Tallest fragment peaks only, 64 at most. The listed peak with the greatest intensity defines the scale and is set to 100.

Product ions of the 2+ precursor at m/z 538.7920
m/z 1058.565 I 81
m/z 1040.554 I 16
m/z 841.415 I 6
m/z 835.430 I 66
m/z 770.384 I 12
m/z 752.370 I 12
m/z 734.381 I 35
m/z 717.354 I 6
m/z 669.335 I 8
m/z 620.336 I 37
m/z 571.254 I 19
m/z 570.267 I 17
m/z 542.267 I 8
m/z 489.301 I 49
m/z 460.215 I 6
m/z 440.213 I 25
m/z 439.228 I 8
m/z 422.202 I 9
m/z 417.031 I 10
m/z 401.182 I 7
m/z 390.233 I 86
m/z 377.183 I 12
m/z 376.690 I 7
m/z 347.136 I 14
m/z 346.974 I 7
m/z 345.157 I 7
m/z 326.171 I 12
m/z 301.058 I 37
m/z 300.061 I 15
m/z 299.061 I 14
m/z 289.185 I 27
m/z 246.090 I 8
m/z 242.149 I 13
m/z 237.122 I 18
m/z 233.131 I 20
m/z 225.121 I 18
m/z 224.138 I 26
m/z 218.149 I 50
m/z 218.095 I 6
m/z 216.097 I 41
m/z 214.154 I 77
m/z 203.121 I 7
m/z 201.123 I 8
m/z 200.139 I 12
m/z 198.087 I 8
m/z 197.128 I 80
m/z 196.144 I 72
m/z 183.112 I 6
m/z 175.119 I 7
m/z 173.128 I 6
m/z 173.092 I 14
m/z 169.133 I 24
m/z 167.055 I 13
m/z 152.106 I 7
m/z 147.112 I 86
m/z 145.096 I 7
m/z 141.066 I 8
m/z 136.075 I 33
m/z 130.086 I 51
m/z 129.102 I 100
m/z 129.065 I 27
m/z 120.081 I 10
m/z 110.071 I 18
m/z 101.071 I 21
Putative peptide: QLTNMVTAAK - very high
Mods: none | Calculated mass: 1075.5696 Da | Mass error: -0.1 ppm | Explained intensity: 62% | Bond coverage: 8 of 9 | Observed mass: 1075.569 Da | Order taken from the database: Q1-L2
Peak assignments:
m/z 1058.565 I 81 [unassigned]
m/z 1040.554 I 16 [unassigned]
m/z 841.415 I 6 [b(8)-18]
m/z 835.430 I 66 [y(8)]
m/z 770.384 I 12 [b(7)-18]
m/z 752.370 I 12 [unassigned]
m/z 734.381 I 35 [y(7)]
m/z 717.354 I 6 [y(7)-17]
m/z 669.335 I 8 [b(6)-18]
m/z 620.336 I 37 [y(6)]
m/z 571.254 I 19 [b(5)-17]
m/z 570.267 I 17 [b(5)-18]
m/z 542.267 I 8 [unassigned]
m/z 489.301 I 49 [y(5)]
m/z 460.215 I 6 [unassigned]
m/z 440.213 I 25 [b(4)-17]
m/z 439.228 I 8 [b(4)-18]
m/z 422.202 I 9 [unassigned]
m/z 417.031 I 10 [unassigned]
m/z 401.182 I 7 [unassigned]
m/z 390.233 I 86 [y(4)]
m/z 377.183 I 12 [unassigned]
m/z 376.690 I 7 [unassigned]
m/z 347.136 I 14 [int TNM]
m/z 346.974 I 7 [unassigned]
m/z 345.157 I 7 [int NMV]
m/z 326.171 I 12 [b(3)-17]
m/z 301.058 I 37 [unassigned]
m/z 300.061 I 15 [unassigned]
m/z 299.061 I 14 [unassigned]
m/z 289.185 I 27 [y(3)]
m/z 246.090 I 8 [int NM]
m/z 242.149 I 13 [b(2)]
m/z 237.122 I 18 [unassigned]
m/z 233.131 I 20 [unassigned]
m/z 225.121 I 18 [b(2)-17]
m/z 224.138 I 26 [b(2)-18]
m/z 218.149 I 50 [y(2)]
m/z 218.095 I 6 [int NM-28]
m/z 216.097 I 41 [int TN]
m/z 214.154 I 77 [a(2)]
m/z 203.121 I 7 [unassigned]
m/z 201.123 I 8 [y(2)-17]
m/z 200.139 I 12 [y(2)-18]
m/z 198.087 I 8 [int TN-18]
m/z 197.128 I 80 [unassigned]
m/z 196.144 I 72 [unassigned]
m/z 183.112 I 6 [unassigned]
m/z 175.119 I 7 [unassigned]
m/z 173.128 I 6 [unassigned]
m/z 173.092 I 14 [int TA]
m/z 169.133 I 24 [unassigned]
m/z 167.055 I 13 [unassigned]
m/z 152.106 I 7 [unassigned]
m/z 147.112 I 86 [y(1)]
m/z 145.096 I 7 [int TA-28]
m/z 141.066 I 8 [unassigned]
m/z 136.075 I 33 [unassigned]
m/z 130.086 I 51 [y(1)-17]
m/z 129.102 I 100 [y(1)-18]
m/z 129.065 I 27 [unassigned]
m/z 120.081 I 10 [unassigned]
m/z 110.071 I 18 [unassigned]
m/z 101.071 I 21 [a(1)]

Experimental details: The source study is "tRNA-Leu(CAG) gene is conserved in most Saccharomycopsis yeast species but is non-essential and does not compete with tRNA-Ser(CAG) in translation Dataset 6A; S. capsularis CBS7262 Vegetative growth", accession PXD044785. The sample was taken from Saccharomycopsis capsularis. The digest was prepared with trypsin. The mass spectrometer used for acquisition was Q Exactive. Charge deconvolution was applied to those fragments whose charge was readable.